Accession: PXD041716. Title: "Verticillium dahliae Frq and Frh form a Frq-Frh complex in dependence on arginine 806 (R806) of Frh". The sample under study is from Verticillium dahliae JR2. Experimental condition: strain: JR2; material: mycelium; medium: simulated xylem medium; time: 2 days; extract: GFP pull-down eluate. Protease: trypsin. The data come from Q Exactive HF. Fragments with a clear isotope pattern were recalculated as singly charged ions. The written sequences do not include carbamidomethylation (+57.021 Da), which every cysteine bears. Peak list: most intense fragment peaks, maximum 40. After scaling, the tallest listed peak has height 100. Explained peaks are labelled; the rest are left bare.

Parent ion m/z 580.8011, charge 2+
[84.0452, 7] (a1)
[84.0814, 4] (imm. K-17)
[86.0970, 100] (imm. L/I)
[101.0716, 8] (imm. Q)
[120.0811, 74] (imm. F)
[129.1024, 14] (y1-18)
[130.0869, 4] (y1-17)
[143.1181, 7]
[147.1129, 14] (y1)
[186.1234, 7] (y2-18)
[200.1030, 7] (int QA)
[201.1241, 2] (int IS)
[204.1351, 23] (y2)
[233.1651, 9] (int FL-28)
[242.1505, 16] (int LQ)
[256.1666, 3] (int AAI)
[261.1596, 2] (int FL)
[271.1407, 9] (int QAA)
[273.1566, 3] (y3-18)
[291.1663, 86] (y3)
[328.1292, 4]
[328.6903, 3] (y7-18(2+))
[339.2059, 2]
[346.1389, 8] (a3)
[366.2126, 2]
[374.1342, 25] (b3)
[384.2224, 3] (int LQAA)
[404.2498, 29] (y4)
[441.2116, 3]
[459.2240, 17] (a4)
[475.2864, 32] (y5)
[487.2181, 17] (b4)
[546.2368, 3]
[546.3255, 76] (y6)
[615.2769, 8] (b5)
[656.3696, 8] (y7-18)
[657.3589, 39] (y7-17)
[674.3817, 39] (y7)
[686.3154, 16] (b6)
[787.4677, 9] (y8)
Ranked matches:
1. (pyro)-QDFLQAAISGK	99%
Mods: cyclisation to pyroglutamate on the N-terminus | Formula: C52H81N13O17 | Calculated monoisotopic mass: 1159.5873 Da | Precursor mass error: +0.3 ppm | Matched intensity: 97% | Backbone bonds with an ion: 8 of 10 | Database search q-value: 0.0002 | Species: Verticillium dahliae